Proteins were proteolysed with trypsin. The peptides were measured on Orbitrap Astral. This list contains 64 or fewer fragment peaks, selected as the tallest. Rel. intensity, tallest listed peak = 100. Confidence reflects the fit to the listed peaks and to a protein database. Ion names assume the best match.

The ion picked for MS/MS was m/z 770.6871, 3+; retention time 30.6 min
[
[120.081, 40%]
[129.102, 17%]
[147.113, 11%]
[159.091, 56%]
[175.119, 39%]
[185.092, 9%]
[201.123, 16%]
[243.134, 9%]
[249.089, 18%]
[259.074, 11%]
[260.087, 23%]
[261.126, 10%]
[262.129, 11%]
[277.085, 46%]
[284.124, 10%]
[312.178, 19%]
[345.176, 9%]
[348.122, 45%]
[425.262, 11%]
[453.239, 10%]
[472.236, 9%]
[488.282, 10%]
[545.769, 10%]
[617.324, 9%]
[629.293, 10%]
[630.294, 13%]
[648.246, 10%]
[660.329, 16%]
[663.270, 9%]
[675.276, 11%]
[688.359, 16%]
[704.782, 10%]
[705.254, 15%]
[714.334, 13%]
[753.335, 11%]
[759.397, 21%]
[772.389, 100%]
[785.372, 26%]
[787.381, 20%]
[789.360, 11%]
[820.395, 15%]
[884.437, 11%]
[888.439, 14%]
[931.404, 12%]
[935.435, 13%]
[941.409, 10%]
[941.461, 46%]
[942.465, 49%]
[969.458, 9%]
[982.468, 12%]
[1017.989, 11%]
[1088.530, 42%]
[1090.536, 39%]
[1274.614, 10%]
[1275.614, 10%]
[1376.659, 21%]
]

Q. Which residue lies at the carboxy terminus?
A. R, arginine.

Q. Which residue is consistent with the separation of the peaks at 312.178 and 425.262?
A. The residue matching the gap of 113.084 is leucine or isoleucine (L/I), residue mass 113.084.

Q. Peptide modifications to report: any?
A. Yes, this peptide has oxidation on M1, oxidation on M9 and carbamidomethylation on C16.

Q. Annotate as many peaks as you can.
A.
120.081 → imm(F)
159.091 → imm(W)
175.119 → y1
243.134 → int(EL)
249.089 → a2
259.074 → b2-H2O
261.126 → int(LM(+15.99))
277.085 → b2
284.124 → b3-CH4SO
312.178 → y2
348.122 → b3
425.262 → y3
629.293 → y10-NH3++
675.276 → b7
714.334 → y5
753.335 → y12-NH3++
785.372 → y6
884.437 → y7
941.461 → y8
942.465 → y8 M+1
1088.530 → y9
1274.614 → y10
1275.614 → y10 M+1

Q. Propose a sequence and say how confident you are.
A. M(+15.99)EAAGAQLM(+15.99)TWFGVAC(+57.02)ELHR, probability 0.99

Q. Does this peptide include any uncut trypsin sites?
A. Missed cleavages: none.

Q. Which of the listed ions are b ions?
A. b2, b3 and b7.